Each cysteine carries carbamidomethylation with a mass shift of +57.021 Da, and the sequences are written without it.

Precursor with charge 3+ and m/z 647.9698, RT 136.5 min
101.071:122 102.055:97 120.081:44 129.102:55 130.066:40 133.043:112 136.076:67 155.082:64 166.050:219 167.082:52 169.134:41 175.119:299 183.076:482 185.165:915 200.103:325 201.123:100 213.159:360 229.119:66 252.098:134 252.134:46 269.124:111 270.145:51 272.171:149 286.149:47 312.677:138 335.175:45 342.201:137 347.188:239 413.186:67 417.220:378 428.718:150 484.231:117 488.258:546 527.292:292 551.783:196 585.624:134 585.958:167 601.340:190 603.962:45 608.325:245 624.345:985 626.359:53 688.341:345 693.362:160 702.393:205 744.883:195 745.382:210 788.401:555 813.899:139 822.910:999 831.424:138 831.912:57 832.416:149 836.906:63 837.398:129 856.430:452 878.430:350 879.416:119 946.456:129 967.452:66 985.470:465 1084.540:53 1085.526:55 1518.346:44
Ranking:
1. AQS[Phospho]SLCLRDETLAGGQR | highly likely, 95%
2. AQSS[Phospho]LCLRDETLAGGQR | less likely, 5%
Monoisotopic mass: 1940.8775 Da | Error: +5.2 ppm | Share of listed intensity explained: 46% | Source protein: Coiled-coil domain-containing protein 88B (CCDC88B, A6NC98) | Protein positions: 1377-1393 | Organism: Homo sapiens | Precursor neutral mass: 1940.888 Da | Stretches of unproven order: A1-Q2, G14-Q16
Fragment matches (best match): 101.071 is immonium Q | 102.055 is immonium E | 133.043 is immonium C(cam) | 175.119 is y(1) | 183.076 is b(2)-NH3 | 200.103 is b(2) | 201.123 is internal-SL | 269.124 is b(3)-H3PO4 | 286.149 is y(2)-NH3 | 417.220 is y(4) | 488.258 is y(5) | 551.783 is y(10)(2+) | 601.340 is y(6) | 608.325 is y(11)(2+) | 688.341 is y(12)(2+) | 702.393 is y(7) | 744.883 is y(13)(2+) | 745.382 is y(13)(2+) iso1 | 788.401 is y(14)(2+) | 822.910 is y(15)-H3PO4(2+) | 831.424 is y(8) | 946.456 is y(9) | 1084.540 is y(10)-H2O | 1085.526 is y(10)-NH3

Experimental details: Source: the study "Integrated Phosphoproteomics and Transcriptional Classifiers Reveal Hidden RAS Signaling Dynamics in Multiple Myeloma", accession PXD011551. The sample originates from Homo sapiens. Experimental condition: health: multiple myeloma; strain: MM.1S; extract: phosphopeptide enrichment (Fe3+-IMAC). Cleaved with trypsin. Instrument: Q Exactive Plus (fragmentation by HCD).